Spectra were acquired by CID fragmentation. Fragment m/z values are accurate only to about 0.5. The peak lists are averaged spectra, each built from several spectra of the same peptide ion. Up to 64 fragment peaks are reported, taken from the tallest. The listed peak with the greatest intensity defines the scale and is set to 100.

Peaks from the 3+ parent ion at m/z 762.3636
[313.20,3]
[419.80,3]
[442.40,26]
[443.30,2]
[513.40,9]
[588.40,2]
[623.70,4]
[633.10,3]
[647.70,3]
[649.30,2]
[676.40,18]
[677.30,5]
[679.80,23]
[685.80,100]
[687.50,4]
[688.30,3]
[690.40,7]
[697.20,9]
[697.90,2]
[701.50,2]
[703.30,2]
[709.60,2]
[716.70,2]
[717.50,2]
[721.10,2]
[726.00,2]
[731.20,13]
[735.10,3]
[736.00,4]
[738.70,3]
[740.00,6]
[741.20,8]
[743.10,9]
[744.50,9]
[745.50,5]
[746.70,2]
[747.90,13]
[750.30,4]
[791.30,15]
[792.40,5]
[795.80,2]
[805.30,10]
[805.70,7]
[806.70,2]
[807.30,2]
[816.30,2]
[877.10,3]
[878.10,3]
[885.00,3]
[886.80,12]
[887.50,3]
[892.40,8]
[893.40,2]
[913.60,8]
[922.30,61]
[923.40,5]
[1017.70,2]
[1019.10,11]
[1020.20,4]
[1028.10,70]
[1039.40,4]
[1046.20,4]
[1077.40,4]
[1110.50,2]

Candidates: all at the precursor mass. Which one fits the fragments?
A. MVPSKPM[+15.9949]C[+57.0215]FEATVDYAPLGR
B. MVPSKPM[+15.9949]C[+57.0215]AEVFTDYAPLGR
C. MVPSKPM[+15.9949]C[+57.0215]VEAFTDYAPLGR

Option C: MVPSKPM[+15.9949]C[+57.0215]VEAFTDYAPLGR. Match counts for b and y ions: 13 for A, 15 for B and 18 for C.

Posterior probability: 95%
Assigned peaks:
685.80 y18 3+
1028.10 y18 2+
922.30 b16 2+
442.40 y4
676.40 y6
791.30 y7
747.90 b13 2+
886.80 b15 2+
805.30 b14 2+
697.20 b12 2+
513.40 y5
741.20 y13-H2O 2+ or y13-NH3 2+
913.60 b16-H2O 2+
892.40 y8
792.40 y7 isotope
677.30 y6 isotope
1039.40 y9
443.30 y4 isotope
1110.50 y10
588.40 b10 2+
893.40 y8 isotope